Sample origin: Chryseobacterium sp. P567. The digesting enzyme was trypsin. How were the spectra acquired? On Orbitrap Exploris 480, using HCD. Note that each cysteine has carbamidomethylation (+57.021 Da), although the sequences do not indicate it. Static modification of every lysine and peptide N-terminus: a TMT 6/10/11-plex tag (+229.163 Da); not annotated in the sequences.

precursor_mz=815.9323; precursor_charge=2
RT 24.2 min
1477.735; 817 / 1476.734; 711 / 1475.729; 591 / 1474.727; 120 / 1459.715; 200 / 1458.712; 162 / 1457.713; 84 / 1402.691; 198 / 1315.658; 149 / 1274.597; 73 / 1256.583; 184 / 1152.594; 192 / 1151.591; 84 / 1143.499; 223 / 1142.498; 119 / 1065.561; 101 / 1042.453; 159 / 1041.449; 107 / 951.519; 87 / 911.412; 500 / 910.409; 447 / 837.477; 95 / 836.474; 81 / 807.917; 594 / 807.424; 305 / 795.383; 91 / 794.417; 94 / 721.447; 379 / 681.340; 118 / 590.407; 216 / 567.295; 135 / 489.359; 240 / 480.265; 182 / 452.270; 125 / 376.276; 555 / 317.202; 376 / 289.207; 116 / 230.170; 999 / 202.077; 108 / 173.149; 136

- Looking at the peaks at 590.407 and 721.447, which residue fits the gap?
  The peaks are 131.040 apart, matching methionine (M) with residue mass 131.040.

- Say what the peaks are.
  376.276 is y1 | 489.359 is y2 | 590.407 is y3 | 721.447 is y4 | 836.474 is y5 | 1151.591 is y8 | 317.202 is b1 | 480.265 is b2 | 567.295 is b3 | 681.340 is b4 | 795.383 is b5 | 910.409 is b6 | 1041.449 is b7 | 1142.498 is b8 | 289.207 is a1 | 452.270 is a2 | 230.170 is cleaved tag | 911.412 is b6 13C

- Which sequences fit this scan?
  SYSNNDMTLK - 0.99

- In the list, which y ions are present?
  y1, y2, y3, y4, y5 and y8.

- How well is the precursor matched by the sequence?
  From the calculated m/z, 815.9292, an error of +3.8 ppm follows.